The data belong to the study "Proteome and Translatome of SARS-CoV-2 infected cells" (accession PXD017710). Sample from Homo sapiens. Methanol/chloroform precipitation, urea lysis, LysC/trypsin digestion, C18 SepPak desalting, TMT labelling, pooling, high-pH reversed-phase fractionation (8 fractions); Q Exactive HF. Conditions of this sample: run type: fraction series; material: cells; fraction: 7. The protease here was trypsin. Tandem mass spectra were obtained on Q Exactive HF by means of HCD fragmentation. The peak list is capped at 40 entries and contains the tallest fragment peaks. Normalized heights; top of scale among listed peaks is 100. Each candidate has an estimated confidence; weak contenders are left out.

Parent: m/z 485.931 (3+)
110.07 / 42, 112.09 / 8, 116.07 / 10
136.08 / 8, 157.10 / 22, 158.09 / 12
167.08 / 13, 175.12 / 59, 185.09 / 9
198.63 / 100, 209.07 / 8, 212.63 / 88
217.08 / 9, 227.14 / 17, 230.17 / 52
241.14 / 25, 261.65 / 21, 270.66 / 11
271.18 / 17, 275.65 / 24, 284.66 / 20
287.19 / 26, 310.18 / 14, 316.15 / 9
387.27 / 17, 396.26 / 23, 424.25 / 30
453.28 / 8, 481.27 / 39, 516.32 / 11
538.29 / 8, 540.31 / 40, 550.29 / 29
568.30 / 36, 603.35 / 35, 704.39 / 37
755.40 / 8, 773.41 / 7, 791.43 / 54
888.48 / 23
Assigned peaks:
  110.07 imm H
  112.09 imm R-NH3
  157.10 int SP-CO
  158.09 y1-NH3
  167.08 int SP-H2O
  175.12 y1
  185.09 int SP
  212.63 b2 2+
  217.08 int SE
  230.17 tag ion
  241.14 b3 2+
  271.18 y2-NH3
  275.65 b4-H2O 2+
  284.66 b4 2+
  287.19 b1
  316.15 int SEV
  387.27 y3
  396.26 a2
  424.25 b2
  453.28 a3
  481.27 b3
  516.32 y4
  540.31 a4
  550.29 b4-H2O
  568.30 b4
  603.35 y5
  704.39 y6
  773.41 y7-H2O
  791.43 y7
  888.48 y8
Candidate sequences:
#1 [+229.1629]-GHGSPSTSEVLR, 0.99
Mods: a TMT 6/10/11-plex tag on the N-terminus
Calculated monoisotopic mass: 1454.7680 Da
Share of listed intensity explained: 80%
Neutral mass: 1454.771 Da
Residues the ladder does not order: V10-L11